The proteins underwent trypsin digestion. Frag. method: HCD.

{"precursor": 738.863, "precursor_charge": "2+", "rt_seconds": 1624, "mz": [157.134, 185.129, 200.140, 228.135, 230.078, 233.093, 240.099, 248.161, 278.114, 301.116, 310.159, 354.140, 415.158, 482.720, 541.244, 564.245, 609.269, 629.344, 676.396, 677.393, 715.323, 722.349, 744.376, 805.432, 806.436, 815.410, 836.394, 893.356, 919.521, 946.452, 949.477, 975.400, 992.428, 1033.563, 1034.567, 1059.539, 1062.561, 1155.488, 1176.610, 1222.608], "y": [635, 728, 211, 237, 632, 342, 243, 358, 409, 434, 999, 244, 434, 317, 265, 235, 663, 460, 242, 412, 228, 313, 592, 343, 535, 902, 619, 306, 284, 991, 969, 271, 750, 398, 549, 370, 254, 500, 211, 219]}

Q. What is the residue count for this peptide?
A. Its length is 14 residues.

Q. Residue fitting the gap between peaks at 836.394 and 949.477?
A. Gap: 113.083 | Match: leucine or isoleucine (L/I) | Residue mass: 113.084

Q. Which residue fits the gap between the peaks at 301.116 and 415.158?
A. Here the gap is 114.042, a match for asparagine (N) with its residue mass of 114.043.

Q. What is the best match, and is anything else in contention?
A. NDANILNIGC[Carbamidomethyl]GTSK
Confidence in the match: very strong

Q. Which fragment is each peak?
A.
y6: 609.269
y7: 722.349
y8: 836.394
y9: 949.477
y10: 1062.561
y11: 1176.610
b2: 230.078
b3: 301.116
b4: 415.158

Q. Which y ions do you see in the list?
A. y6, y7, y8, y9, y10 and y11.

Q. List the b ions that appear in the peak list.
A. b2, b3 and b4.

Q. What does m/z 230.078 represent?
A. The ion b2 gives the peak at m/z 230.078; it corresponds to the first 2 residues (ND), charge 1+.